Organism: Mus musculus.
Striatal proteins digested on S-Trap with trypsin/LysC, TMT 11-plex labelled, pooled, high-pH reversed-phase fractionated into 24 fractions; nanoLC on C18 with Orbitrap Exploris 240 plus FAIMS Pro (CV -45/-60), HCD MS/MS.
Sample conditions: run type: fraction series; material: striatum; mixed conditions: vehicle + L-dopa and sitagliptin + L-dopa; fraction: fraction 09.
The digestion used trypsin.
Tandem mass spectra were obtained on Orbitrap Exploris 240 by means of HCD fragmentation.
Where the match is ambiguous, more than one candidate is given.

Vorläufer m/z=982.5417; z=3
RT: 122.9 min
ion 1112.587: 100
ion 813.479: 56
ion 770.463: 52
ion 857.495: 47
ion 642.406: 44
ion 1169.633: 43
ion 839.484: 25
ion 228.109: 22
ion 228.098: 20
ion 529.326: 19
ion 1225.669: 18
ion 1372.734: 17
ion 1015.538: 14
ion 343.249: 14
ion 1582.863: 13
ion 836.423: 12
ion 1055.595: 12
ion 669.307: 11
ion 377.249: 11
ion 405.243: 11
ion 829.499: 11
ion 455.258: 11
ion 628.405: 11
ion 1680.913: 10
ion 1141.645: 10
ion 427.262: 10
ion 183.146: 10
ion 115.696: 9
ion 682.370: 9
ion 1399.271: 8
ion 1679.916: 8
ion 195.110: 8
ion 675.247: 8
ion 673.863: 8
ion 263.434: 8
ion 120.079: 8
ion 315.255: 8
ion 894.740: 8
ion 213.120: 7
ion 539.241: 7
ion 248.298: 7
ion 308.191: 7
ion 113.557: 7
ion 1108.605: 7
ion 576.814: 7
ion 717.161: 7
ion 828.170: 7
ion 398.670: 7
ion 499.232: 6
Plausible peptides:
* (tmt)-LWLQSPTGGPPPIFLPSDGQALVLGR: almost certain
Modifications: a TMT 6/10/11-plex tag on the N-terminus
Formula: C135[13C]4H218N33[15N]O36
Calculated monoisotopic mass: 2944.6378 Da
Backbone bonds with an ion: 15 of 25
Protein: Bifunctional polynucleotide phosphatase/kinase (Pnkp, Q9JLV6)
Taxon: Mus musculus
Fragment annotation: {"F immonium": 120.079, "int. PP": 195.110, "int. PPI": 308.191, "a1": 315.255, "b1": 343.249, "int. PPPI": 405.243, "y4-NH3": 427.262, "int. PPIF": 455.258, "b2": 529.326, "y6": 628.405, "b3": 642.406, "b4": 770.463, "y8": 813.479, "a5": 829.499, "b5-H2O": 839.484, "b5": 857.495, "y10": 1015.538, "b7": 1055.595, "y11": 1112.587, "a9": 1141.645, "b9": 1169.633, "y12": 1225.669, "y13": 1372.734, "y15": 1582.863, "y16": 1679.916, "y16 isotope": 1680.913}